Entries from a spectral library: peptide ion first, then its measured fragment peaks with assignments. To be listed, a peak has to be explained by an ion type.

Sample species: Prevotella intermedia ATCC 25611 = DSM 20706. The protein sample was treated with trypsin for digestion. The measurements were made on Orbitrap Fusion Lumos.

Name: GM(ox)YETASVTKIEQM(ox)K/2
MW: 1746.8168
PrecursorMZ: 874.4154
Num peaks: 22
129.102 348 y_1-H2O
136.075 456 immonium Y
141.065 137 b_2-CH4SO
205.064 999 b_2
230.150 337 y_2-CH4SO
294.148 172 y_2
304.129 203 b_3-CH4SO
368.127 385 b_3
433.171 284 b_4-CH4SO
487.250 187 y_4-CH4SO
551.250 202 y_4
664.335 222 y_5
829.478 307 y_7-CH4SO
893.473 304 y_7
928.549 146 y_8-CH4SO
1015.574 390 y_9-CH4SO
1079.576 406 y_9
1086.615 239 y_10-CH4SO
1150.605 272 y_10
1151.618 311 y_10 M+1
1187.661 301 y_11-CH4SO
1251.653 373 y_11
Confidence in the match: 99%

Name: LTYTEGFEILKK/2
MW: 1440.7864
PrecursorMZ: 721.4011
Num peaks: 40
120.081 109 immonium F
129.102 296 y_1-H2O
130.086 81 y_1-NH3
136.075 999 immonium Y
147.113 235 y_1
187.072 58 internal EG
187.144 643 a_2
197.128 177 b_2-H2O
205.096 53 internal GF
215.139 445 b_2
231.097 47 internal TE
237.123 448 internal TY-CO
242.186 113 internal LK
247.108 149 internal TY-H2O
265.119 248 internal TY
275.208 260 y_2
277.118 60 internal FE
334.141 121 internal EGF
360.192 199 b_3-H2O
388.292 210 y_3
447.225 126 internal GFEI
463.183 65 internal EGFE
501.377 105 y_4
523.799 50 y_9-H2O++
532.803 102 y_9++
614.336 300 y_10++
630.417 77 y_5
655.854 82 y_11-H2O++
664.860 180 y_11++
712.394 71 p-H2O++
777.485 84 y_6
834.510 719 y_7
923.411 50 b_8-H2O
945.540 136 y_8-H2O
963.551 552 y_8
1036.496 52 b_9-H2O
1046.588 74 y_9-H2O
1064.600 830 y_9
1227.661 634 y_10
1328.709 168 y_11
Confidence in the match: 99%

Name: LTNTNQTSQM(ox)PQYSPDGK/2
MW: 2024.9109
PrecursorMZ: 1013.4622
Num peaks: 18
129.102 131 y_1-H2O
147.112 107 y_1
185.091 99 internal SP
197.128 126 b_2-H2O
204.134 225 y_2
216.097 223 internal TN
226.119 137 internal PQ
311.172 152 b_3-H2O
319.162 148 y_3
344.155 113 internal TNQ
416.214 954 y_4
430.230 121 b_4
503.246 717 y_5
666.309 136 y_6
891.420 999 y_8
1253.549 156 y_11
1290.598 189 y_12-CH4SO
1354.592 115 y_12
Confidence in the match: 99%

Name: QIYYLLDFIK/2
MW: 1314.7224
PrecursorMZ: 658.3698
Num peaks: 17
101.071 117 a_1
120.080 559 immonium F
129.102 775 y_1-H2O
130.086 226 y_1-NH3
136.075 999 immonium Y
147.113 434 y_1
214.155 266 a_2
224.139 228 b_2-H2O
242.149 202 b_2
260.197 238 y_2
376.188 148 internal LDF
407.265 165 y_3
635.379 160 y_5
649.360 139 p-H2O++
748.459 316 y_6
911.521 152 y_7
1074.587 305 y_8
Confidence in the match: 99%